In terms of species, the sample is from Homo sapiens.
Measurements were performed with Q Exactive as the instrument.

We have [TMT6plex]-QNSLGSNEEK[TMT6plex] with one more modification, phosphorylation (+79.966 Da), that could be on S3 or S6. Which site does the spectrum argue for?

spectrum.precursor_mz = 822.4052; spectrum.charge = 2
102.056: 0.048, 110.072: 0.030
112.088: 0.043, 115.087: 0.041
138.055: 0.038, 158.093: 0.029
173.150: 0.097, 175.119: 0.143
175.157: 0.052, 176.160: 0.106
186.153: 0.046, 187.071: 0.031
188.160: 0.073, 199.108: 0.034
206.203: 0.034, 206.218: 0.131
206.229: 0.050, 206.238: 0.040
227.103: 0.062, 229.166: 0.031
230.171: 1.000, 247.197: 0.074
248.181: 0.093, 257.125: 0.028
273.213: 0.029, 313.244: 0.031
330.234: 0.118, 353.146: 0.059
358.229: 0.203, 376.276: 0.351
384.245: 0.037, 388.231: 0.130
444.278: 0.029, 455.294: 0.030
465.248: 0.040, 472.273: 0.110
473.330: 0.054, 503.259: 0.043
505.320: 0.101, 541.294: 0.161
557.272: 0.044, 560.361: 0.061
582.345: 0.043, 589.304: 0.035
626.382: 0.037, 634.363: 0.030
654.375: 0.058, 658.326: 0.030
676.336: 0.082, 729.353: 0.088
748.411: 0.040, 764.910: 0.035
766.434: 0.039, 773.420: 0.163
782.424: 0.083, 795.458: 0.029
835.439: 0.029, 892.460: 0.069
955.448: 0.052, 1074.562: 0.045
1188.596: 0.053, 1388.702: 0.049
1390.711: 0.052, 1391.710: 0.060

Placement on S3 fits y_5 at 835.439 and y_6 at 892.460; placement on S6 does not. Result: site S3, [TMT6plex]-QNS[Phospho]LGSNEEK[TMT6plex].

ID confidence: 99%
Peak labels: 376.28: y_1, 505.32: y_2, 634.36: y_3, 748.41: y_4, 835.44: y_5, 892.46: y_6, 358.23: b_1, 472.27: b_2, 1074.56: y_8-H3PO4, 541.29: b_3-H3PO4, 654.38: b_4-H3PO4, 330.23: a_1, 444.28: a_2, 773.42: precursor-H3PO4++, 102.06: imm(E), 230.17: whole tag